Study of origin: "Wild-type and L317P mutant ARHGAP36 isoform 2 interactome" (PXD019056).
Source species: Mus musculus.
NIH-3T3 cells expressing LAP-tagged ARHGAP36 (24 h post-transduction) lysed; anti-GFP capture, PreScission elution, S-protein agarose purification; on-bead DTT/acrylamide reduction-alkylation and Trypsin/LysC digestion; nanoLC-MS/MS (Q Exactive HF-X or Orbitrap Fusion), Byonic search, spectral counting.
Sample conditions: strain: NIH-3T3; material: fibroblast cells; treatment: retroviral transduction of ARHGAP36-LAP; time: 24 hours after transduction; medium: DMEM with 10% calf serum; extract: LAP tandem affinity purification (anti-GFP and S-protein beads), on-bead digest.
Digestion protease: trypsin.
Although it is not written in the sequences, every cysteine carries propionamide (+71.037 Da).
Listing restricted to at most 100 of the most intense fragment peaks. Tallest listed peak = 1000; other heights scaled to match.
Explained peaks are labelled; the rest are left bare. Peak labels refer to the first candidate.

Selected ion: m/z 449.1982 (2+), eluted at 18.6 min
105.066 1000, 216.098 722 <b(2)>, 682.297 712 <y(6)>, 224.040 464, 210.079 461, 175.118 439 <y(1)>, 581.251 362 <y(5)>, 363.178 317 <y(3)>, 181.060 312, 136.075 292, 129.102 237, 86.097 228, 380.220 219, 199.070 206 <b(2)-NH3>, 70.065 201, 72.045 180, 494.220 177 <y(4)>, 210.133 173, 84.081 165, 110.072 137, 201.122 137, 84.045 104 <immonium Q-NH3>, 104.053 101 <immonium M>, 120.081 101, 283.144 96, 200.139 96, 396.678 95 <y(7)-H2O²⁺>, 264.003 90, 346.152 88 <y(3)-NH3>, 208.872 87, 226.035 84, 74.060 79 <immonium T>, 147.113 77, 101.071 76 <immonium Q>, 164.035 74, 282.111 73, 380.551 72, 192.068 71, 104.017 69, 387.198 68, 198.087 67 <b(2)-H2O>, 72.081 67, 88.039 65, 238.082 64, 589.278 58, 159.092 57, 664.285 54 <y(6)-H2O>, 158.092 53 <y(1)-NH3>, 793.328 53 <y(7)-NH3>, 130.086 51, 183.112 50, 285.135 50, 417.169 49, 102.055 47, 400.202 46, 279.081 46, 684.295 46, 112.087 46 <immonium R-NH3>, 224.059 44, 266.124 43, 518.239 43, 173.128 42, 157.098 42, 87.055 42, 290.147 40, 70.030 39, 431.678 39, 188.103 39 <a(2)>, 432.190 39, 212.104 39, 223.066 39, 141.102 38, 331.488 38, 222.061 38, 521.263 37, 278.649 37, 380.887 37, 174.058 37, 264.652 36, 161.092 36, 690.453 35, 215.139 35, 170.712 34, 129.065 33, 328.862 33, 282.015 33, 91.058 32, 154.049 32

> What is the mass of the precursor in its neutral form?
A neutral mass of 896.382 Da follows from (m/z − 1.00728) × 2.

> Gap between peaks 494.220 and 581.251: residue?
The residue matching the gap of 87.031 is serine (S), residue mass 87.032.

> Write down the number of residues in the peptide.
8 residues in total.

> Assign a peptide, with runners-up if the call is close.
SQTSMGMR - 99%